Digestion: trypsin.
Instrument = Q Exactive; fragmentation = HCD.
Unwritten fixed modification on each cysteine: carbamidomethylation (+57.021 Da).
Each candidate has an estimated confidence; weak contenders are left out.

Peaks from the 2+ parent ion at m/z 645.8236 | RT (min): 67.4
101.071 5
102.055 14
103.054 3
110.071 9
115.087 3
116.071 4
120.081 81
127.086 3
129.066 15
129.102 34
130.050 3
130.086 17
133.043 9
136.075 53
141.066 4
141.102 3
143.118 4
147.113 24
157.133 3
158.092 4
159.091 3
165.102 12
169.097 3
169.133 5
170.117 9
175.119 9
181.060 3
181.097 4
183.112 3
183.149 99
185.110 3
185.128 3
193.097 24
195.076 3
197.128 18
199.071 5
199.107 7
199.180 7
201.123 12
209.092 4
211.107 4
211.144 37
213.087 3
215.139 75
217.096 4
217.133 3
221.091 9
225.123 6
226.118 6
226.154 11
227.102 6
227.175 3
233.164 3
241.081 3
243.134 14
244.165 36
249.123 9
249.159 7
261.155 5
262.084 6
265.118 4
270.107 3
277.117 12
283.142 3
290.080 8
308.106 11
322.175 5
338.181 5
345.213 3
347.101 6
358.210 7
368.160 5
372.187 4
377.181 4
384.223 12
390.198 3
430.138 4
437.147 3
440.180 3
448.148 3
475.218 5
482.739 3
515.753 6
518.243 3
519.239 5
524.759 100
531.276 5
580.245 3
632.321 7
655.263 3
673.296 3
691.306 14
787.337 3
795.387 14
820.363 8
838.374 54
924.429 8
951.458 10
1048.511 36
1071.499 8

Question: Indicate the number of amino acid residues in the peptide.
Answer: It has 11 residues.

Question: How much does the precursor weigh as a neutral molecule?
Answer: 1289.633 Da, where the mass equals 2 times (m/z − 1.00728).

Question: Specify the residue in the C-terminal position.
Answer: The residue is lysine (K).

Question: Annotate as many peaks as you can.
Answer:
- y1, 147.113
- y2, 244.165
- y3, 345.213
- y5, 531.276
- y6, 691.306
- y7, 838.374
- y8, 951.458
- y9, 1048.511
- y9++, 524.759
- b2, 243.134
- y1-H2O, 129.102
- y1-NH3, 130.086
- y2-H2O, 226.154
- y4-H2O, 384.223
- y6-H2O, 673.296
- y7-H2O, 820.363
- y9-H2O++, 515.753
- b2-H2O, 225.123
- b3-H2O, 322.175
- a1, 102.055
- a2, 215.139
- internal-TP-H2O, 181.097
- internal-IP-CO, 183.149
- internal-TP, 199.107
- internal-IP, 211.144
- internal-CE-CO, 262.084
- internal-CE, 290.080
- internal-FC, 308.106
- internal-CEG, 347.101
- internal-PIF, 358.210
- internal-FCE, 437.147
- internal-CEGT, 448.148
- internal-PIFC, 518.243
- Imm-F, 120.081
- Imm-C(cam), 133.043

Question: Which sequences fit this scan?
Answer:
1. EIPIFCEGTPK: high
Looks chimeric with: GYFEYIEENK, charge 2, m/z 646.30; its peaks: b2 221.091, y2 261.155, b3 368.160, y3 390.198, y4 519.239, y5 632.321, y6 795.387, y7 924.429, y8 1071.499